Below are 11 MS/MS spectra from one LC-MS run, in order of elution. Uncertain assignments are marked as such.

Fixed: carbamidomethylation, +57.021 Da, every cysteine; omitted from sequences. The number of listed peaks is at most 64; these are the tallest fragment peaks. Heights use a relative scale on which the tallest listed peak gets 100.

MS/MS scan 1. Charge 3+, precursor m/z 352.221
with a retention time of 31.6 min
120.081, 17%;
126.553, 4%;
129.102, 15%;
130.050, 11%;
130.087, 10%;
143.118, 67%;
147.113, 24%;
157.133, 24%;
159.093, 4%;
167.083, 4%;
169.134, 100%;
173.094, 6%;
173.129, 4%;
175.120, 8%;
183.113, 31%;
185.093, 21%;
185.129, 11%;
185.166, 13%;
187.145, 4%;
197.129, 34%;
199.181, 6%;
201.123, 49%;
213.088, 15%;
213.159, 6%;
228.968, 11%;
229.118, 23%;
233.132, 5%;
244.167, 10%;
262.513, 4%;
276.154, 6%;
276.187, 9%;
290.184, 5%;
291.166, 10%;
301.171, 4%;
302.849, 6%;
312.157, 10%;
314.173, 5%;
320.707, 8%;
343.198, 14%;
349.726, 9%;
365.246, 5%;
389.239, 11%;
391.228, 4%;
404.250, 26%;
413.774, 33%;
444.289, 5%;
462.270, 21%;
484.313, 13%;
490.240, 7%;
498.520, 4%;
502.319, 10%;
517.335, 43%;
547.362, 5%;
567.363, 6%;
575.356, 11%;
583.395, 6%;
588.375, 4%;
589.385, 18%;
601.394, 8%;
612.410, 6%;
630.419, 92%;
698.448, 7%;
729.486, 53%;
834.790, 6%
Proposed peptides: unassigned

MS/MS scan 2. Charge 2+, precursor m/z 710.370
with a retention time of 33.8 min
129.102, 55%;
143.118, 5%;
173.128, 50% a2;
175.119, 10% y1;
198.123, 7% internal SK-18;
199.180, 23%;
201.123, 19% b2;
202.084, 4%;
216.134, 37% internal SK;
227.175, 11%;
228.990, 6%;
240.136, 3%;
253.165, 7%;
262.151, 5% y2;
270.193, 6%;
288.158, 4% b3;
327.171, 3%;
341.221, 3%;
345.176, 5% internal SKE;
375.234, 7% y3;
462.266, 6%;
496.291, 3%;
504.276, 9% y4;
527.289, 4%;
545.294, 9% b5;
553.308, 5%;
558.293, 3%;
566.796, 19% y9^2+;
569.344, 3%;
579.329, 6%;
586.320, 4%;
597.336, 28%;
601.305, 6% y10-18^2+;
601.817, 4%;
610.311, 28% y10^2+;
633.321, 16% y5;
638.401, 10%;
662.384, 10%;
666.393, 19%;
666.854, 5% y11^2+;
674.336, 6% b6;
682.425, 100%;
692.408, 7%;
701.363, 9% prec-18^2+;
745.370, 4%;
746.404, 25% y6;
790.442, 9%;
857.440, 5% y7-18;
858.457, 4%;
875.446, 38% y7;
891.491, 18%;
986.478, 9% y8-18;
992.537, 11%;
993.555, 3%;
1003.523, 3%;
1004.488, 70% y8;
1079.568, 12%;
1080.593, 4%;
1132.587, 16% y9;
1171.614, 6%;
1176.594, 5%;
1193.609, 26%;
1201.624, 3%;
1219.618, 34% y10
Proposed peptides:
1. SLSKEELEQ[Deamidated]LSR	firm, 99%
Monoisotopic mass: 1418.7253 Da | Explained intensity: 50% | Cleavages seen: 11 of 11 | Order taken from the database: none

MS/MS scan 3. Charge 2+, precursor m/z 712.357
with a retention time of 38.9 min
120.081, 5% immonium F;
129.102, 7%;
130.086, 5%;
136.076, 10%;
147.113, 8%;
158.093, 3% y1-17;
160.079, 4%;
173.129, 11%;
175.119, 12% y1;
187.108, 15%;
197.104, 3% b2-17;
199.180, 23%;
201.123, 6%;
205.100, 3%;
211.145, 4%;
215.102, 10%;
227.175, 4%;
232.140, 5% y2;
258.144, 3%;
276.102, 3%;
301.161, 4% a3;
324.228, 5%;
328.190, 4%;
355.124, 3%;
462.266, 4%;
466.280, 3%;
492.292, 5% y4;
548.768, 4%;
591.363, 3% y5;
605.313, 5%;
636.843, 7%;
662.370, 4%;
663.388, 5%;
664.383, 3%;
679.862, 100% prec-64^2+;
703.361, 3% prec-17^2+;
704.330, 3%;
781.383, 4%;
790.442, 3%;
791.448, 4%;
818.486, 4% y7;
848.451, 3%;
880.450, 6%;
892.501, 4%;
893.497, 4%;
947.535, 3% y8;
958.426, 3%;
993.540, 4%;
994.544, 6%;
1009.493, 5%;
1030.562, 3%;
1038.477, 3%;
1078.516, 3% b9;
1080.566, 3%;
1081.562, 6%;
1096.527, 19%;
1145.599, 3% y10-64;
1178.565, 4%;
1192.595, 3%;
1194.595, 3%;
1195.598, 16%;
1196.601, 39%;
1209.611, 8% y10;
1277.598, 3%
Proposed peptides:
1. GRDM[Oxidation]ENLVFLGR selected as M+1	fair, 80%
2. something else	speculative, 20%

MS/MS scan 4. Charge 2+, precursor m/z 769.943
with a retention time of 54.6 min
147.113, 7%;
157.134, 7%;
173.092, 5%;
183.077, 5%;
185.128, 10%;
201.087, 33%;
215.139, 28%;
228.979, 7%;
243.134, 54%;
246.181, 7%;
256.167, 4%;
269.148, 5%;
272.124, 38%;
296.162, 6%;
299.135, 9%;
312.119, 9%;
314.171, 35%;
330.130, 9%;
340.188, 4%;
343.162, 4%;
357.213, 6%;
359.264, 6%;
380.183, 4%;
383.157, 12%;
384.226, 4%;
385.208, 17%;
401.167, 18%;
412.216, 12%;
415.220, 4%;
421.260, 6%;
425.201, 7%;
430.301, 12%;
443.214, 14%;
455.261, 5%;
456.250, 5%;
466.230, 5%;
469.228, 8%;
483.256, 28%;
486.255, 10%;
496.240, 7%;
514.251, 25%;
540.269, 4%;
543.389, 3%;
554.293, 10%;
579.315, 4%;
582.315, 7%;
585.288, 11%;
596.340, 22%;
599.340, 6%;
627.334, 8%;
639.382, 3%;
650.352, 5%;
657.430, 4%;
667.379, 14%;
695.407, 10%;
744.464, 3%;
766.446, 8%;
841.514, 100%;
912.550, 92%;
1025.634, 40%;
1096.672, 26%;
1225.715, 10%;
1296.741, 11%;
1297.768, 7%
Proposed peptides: no confident match

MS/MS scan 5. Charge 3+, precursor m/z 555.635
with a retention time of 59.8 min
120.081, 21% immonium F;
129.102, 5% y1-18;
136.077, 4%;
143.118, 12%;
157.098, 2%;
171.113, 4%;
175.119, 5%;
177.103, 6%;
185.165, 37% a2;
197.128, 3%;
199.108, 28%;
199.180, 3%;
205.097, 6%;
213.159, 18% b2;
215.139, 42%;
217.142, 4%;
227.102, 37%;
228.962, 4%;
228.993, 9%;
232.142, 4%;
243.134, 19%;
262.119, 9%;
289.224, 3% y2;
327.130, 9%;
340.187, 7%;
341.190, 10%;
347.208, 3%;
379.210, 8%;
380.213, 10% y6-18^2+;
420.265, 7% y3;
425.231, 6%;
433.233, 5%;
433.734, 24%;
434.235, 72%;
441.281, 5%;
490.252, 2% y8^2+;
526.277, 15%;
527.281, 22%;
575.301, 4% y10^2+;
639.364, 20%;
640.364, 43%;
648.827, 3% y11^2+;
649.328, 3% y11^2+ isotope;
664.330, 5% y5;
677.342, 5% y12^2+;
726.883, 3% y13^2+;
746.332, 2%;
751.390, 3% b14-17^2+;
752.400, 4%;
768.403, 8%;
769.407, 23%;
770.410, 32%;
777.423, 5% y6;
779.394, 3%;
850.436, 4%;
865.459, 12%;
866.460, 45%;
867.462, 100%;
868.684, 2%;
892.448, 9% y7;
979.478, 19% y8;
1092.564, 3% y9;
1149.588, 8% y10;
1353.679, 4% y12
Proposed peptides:
1. LVVGFGLSDIEDMK[Methyl]K	fair, 80%
2. LVVGFGLSDIEDMKK[Methyl]	speculative, 5%
Same sequence; the site is what is uncertain.

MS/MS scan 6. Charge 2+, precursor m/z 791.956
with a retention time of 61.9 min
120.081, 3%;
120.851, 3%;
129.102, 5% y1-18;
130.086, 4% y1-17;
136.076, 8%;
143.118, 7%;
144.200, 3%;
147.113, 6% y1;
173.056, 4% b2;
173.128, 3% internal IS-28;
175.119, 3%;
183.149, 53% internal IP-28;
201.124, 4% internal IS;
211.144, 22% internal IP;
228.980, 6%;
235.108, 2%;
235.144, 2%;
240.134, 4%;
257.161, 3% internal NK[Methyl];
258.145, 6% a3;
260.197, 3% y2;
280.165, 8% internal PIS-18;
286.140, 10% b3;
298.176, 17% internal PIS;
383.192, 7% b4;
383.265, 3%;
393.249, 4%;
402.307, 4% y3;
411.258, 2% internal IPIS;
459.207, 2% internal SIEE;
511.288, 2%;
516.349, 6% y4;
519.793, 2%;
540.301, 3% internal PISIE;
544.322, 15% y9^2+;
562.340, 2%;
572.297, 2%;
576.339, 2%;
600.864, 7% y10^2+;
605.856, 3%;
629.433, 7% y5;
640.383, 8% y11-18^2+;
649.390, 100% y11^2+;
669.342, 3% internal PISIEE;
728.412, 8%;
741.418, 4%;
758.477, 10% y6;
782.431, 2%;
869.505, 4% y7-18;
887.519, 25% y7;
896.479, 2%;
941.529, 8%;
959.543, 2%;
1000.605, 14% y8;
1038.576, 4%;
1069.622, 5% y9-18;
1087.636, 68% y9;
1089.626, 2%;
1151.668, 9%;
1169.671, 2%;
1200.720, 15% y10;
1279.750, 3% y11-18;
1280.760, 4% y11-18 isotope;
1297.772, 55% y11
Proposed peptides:
1. DGIPISIEELNK[Methyl]LK	good, 90%
Monoisotopic mass: 1581.8978 Da | Explained intensity: 83% | Cleavages seen: 12 of 13 | Order taken from the database: D1-G2

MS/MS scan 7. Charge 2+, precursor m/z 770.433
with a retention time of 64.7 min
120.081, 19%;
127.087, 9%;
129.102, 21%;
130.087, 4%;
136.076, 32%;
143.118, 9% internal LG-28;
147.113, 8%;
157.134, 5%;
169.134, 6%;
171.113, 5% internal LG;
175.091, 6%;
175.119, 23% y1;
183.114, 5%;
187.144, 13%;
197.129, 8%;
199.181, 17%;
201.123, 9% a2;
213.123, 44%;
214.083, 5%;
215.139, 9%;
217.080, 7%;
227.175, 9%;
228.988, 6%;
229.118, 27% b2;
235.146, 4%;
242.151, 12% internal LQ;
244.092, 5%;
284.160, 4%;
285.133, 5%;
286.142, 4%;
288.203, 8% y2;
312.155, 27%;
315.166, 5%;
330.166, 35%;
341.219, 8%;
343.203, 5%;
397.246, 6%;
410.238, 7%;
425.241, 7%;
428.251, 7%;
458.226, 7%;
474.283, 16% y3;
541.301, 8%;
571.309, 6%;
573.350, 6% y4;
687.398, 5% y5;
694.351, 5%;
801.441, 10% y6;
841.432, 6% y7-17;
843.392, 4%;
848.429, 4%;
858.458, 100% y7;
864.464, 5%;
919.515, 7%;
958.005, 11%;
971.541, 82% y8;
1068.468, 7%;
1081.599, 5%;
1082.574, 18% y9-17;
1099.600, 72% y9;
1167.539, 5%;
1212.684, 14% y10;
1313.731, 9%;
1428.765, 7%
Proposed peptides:
1. IDPLQLGNNVWLR selected as M+2	firm, 99%
Monoisotopic mass: 1536.8413 Da | Explained intensity: 48% | Cleavages seen: 11 of 12 | Order taken from the database: I1-D2

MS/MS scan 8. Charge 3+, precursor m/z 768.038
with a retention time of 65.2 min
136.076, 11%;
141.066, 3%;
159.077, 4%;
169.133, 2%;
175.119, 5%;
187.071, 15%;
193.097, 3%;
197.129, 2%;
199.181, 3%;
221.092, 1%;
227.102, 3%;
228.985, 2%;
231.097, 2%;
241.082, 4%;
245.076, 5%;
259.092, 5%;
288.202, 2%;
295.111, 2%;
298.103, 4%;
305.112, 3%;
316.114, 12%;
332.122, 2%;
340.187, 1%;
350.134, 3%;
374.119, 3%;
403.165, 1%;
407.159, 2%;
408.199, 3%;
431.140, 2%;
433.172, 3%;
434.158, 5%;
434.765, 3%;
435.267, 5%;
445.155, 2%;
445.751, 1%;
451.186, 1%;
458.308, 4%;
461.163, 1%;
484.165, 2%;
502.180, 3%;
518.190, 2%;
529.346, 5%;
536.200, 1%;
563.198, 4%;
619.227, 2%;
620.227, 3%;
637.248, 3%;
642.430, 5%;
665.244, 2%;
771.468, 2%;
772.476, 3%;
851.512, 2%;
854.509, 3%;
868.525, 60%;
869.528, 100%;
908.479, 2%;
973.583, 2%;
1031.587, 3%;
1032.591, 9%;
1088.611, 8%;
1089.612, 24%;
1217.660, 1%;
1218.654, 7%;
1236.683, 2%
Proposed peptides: not identified

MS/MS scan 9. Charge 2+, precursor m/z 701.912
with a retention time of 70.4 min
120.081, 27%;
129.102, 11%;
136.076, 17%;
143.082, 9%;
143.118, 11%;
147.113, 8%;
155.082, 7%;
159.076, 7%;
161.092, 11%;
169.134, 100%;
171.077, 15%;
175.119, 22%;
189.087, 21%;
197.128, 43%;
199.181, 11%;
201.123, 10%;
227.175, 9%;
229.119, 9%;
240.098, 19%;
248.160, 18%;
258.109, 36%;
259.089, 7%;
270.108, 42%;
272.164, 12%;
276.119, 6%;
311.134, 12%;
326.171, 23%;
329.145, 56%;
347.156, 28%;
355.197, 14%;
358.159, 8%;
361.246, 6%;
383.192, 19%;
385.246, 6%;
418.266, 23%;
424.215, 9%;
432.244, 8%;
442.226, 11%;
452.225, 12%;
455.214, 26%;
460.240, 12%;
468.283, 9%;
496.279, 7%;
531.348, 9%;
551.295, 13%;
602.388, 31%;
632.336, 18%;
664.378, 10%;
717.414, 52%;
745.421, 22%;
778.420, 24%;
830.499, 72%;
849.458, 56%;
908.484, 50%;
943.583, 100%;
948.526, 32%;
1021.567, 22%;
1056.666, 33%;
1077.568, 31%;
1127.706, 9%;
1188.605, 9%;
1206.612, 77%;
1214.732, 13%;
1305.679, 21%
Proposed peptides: no confident match

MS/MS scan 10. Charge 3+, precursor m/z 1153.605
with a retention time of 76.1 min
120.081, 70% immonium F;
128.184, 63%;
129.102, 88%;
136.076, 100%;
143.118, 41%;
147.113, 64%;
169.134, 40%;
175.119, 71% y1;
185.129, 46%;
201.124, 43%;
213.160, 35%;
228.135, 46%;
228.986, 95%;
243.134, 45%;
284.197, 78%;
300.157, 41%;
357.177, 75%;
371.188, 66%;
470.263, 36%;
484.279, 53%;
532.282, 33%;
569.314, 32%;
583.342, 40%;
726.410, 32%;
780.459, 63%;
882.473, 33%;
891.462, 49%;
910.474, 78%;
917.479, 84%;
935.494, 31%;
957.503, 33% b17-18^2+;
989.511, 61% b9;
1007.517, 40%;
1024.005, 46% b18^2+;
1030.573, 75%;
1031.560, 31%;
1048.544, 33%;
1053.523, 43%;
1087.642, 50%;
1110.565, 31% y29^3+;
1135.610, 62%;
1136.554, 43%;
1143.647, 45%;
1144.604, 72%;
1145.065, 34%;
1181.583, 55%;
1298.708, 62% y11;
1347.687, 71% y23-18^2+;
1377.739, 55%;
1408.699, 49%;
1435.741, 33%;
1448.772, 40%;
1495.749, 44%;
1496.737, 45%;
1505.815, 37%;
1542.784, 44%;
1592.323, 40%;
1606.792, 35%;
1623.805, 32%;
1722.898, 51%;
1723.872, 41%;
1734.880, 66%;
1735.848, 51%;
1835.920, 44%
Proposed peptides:
1. KFVSQGVNENRDIETTLDIGWEVLSILPER selected as M+1	tentative, 60%
2. something else	tentative, 40%

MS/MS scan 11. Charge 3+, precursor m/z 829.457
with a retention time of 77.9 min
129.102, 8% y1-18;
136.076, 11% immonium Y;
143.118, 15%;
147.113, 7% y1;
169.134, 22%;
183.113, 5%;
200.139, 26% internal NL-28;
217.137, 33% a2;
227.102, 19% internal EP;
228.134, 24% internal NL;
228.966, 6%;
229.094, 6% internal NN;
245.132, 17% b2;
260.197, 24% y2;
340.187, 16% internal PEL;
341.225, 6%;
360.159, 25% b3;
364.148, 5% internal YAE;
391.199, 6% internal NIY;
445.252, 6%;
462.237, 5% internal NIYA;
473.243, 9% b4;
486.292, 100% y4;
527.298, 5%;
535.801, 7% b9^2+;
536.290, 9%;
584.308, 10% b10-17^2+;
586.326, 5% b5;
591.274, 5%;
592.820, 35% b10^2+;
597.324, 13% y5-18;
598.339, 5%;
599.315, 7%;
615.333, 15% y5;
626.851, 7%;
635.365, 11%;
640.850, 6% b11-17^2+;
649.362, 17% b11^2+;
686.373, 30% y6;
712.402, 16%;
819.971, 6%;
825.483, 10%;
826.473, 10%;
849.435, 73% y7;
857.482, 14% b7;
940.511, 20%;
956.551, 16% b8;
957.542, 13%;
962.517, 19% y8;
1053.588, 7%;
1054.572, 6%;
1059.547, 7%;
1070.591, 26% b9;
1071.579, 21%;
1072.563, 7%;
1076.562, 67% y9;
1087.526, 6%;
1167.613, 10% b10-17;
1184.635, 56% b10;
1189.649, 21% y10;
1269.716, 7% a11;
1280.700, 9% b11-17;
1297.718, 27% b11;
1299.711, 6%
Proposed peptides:
1. LMDIIK[Methyl]EVNNLINIYAEPELK	fair, 65%
2. LMDIIKE[Methyl]VNNLINIYAEPELK	speculative, 20%
Same sequence; the site is what is uncertain.

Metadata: Conditions of this sample: organism: Metallosphaera javensis; material: whole cells; treatment: none (host monoculture). Proteins were subjected to digestion with trypsin. Setup: Orbitrap Exploris 480, HCD.